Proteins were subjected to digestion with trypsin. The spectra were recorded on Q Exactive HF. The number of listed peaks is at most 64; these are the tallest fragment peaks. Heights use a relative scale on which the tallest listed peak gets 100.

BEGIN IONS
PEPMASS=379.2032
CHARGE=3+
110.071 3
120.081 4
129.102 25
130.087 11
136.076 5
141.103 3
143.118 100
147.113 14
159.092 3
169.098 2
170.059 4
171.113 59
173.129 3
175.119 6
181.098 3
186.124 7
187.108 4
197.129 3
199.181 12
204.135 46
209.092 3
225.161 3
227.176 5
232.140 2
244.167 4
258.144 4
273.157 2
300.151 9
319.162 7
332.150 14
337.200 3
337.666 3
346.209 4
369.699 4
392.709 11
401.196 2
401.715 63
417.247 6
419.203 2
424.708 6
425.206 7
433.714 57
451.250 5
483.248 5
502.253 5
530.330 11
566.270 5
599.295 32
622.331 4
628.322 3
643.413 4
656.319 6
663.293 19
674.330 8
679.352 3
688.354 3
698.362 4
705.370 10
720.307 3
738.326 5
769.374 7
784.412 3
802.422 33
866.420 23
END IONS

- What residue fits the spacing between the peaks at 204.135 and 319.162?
  Taking the difference yields 115.027, in agreement with asparagine (N) with deamidation, residue mass 115.027.

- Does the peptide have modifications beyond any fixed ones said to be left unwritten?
  Yes, the peptide is modified: oxidation on M5 and deamidation on N8.

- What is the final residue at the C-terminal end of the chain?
  K, lysine.

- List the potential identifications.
  * VAVPM(ox)RFN(deam)GK	98%

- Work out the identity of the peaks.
  120.081 [F immonium] | 129.102 [y1-H2O] | 130.087 [y1-NH3] | 143.118 [a2] | 147.113 [y1] | 171.113 [b2] | 186.124 [y2-H2O] | 187.108 [y2-NH3] | 197.129 [internal VP] | 204.135 [y2] | 319.162 [y3] | 401.196 [internal PM(ox)R] | 401.715 [y7-CH4SO^2] | 419.203 [internal RFN(deam)] | 433.714 [y7^2] | 451.250 [y8-CH4SO^2] | 483.248 [y8^2] | 622.331 [y5] | 663.293 [internal PM(ox)RFN(deam)] | 705.370 [y6-CH4SO] | 769.374 [y6] | 802.422 [y7-CH4SO] | 866.420 [y7]

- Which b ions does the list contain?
  b2.